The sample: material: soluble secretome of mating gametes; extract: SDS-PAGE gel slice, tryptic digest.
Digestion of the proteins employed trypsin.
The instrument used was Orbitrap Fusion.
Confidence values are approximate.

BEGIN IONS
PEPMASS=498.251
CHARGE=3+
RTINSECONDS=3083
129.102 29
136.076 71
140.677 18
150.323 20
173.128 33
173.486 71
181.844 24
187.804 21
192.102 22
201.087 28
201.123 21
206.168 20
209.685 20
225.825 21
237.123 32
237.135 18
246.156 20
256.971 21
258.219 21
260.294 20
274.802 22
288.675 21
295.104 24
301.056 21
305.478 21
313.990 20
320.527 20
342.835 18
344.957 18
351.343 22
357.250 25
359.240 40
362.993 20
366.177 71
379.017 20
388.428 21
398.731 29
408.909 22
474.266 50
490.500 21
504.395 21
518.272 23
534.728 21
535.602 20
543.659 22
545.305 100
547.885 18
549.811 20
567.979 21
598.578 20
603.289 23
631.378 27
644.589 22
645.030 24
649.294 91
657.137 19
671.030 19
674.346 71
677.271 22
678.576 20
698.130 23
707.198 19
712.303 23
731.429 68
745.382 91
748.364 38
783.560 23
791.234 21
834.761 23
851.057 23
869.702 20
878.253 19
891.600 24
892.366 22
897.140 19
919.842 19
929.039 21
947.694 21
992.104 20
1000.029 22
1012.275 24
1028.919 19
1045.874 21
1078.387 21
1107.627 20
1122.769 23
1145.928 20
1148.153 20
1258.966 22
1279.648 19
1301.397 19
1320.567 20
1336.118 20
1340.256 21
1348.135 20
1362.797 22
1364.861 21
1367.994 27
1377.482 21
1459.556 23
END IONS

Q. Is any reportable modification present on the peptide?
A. No reportable modification.

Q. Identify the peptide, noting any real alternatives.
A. VHEPGEVAEADLAR, probability 0.99

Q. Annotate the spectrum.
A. b2 at 237.135, y2 at 246.156, y3 at 359.240, b3 at 366.177, y4 at 474.266, y5 at 545.305, b6 at 649.294, y6 at 674.346, y7 at 745.382, b7 at 748.364

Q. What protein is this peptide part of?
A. ARID domain-containing protein (CHLRE_12g508050v5, A0A2K3D2T6), residues 737 to 750.